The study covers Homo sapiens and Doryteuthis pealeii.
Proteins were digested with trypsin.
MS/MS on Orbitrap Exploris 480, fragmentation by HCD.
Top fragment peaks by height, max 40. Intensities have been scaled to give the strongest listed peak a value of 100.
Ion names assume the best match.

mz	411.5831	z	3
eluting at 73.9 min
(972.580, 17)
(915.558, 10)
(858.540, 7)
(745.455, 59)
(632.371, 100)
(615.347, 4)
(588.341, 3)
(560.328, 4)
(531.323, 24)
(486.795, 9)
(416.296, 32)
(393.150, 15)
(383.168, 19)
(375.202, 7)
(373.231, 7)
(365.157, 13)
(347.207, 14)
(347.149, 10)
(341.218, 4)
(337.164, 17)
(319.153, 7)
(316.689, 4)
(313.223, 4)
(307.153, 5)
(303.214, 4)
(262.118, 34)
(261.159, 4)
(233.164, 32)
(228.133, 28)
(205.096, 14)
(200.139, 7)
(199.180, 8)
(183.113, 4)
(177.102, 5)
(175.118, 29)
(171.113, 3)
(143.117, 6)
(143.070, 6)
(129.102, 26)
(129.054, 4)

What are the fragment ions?
int(GL-CO) (143.12); int(GL) (171.11); y(1) (175.12); int(FG-CO) (177.10); y(3)-NH3²⁺ (200.14); int(FG) (205.10); int(GGL) (228.13); a(2) (233.16); b(2) (261.16); int(FGG) (262.12); y(2) (303.21); y(5)²⁺ (316.69); int(GGLI) (341.22); a(4) (347.21); y(6)²⁺ (373.23); b(4) (375.20); y(3) (416.30); y(9)²⁺ (486.80); y(4) (531.32); y(10)²⁺ (560.33); y(5)-NH3 (615.35); y(5) (632.37); y(6) (745.46); y(7) (858.54); y(8) (915.56); y(9) (972.58)

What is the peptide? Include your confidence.
IFGGLITDIKR
Match confidence: 0.99
Alternative assignments: nothing close

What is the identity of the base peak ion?
m/z 632.371 is identified as y(5), representing the last 5 residues (TDIKR), charge 1+.

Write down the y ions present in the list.
y1, y2, y3, y4, y5, y6, y7, y8, y9 and y10.

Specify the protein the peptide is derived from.
Anion exchange protein (Q8I8G6, Doryteuthis pealeii), residues 477 to 487.

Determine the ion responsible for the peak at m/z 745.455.
The peak at m/z 745.455 comes from y(6), that is, the last 6 residues (ITDIKR), charge 1+.